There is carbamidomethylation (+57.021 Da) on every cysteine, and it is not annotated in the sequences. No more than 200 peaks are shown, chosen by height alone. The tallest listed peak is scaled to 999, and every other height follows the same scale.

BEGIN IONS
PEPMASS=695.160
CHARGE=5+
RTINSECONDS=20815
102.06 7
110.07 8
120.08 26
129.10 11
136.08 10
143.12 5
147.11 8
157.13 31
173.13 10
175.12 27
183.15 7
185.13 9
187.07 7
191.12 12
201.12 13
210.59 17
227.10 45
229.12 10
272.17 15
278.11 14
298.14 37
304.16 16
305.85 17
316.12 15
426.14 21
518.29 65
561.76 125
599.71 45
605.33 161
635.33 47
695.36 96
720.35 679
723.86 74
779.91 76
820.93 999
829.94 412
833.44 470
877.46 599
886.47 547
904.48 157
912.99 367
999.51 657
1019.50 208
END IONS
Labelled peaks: 175.12 = y1, 304.16 = y2, 518.29 = y4, 605.33 = y5, 720.35 = y6, 833.44 = y7, 904.48 = y8, 1019.50 = y9, 185.13 = b2, 912.99 = b17-H2O 2+, 157.13 = a2, 187.07 = internal DA, 201.12 = internal LD-CO, 227.10 = internal PE, 229.12 = internal LD, 298.14 = internal PEA, 316.12 = internal AED, 102.06 = immonium E, 110.07 = immonium H, 120.08 = immonium F
Assignment: ALPESHPLLAESVHFLTIPEAAEDALDSTIER
Conf.: fairly high, 90%
Mods: none
Calculated mass: 3470.7569 Da
Explained intensity: 38%
Backbone bonds with an ion: 9 of 31
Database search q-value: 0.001
Observed mass: 3470.764 Da

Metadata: The study's record names Homo sapiens and Toxoplasma gondii RH. Experimental condition: strain: RH AP2XII-1 mAID / AP2XI-2 mAID; material: infected human foreskin fibroblast cells; genotype: AP2XII-1 and AP2XI-2 conditional double knockdown (auxin-inducible degron); treatment: indole-3-acetic acid (AP2 depletion); time: 48 h; medium: DMEM with 10% fetal bovine serum. Enzyme used for proteolysis: trypsin. Acquisition instrument: Q Exactive HF.